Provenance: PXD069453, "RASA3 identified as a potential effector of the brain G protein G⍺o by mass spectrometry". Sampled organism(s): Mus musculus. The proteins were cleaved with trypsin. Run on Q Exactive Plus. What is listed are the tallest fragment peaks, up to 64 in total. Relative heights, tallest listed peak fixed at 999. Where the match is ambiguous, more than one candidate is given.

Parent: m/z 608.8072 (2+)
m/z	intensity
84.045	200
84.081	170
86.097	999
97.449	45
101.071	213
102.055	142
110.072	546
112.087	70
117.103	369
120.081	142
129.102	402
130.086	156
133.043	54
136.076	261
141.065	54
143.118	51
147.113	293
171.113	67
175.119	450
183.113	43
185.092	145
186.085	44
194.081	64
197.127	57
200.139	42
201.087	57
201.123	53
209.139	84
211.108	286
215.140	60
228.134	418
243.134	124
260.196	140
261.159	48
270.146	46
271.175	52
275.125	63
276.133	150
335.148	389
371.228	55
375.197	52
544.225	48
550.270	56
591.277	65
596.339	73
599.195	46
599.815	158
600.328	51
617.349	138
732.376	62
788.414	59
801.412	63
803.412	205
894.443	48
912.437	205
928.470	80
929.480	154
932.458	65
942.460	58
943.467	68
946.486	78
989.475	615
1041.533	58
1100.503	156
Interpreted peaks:
- 147.11: y1 +K
- 260.20: y2 +I
- 617.35: y5 +DLE
- 732.38: y6 +D
- 803.41: y7 +A
- 932.46: y8 +E
- 989.48: y9 +G
- 228.13: b2 +VQ
- 129.10: y1-H2O
- 130.09: y1-NH3
- 371.23: y3-H2O
- 600.33: y5-NH3
- 1100.50: y10-NH3
- 550.27: y10-H2O++
- 211.11: b2-NH3
- 200.14: a2
- 84.05: imm E-H2O
- 84.08: imm K-NH3
- 86.10: imm L/I
- 101.07: imm Q
- 102.06: imm E
Assignment: VQGEADDLEIK (confidence 99%)
Modified residues: none; Elemental formula: C51H85N13O21; Precursor mass error: +1.3 ppm; Intensity explained: 50%; Cleavages seen: 7 of 10; From protein: A-kinase anchor protein 5 (Akap5, D3YVF0); Observed mass: 1215.600 Da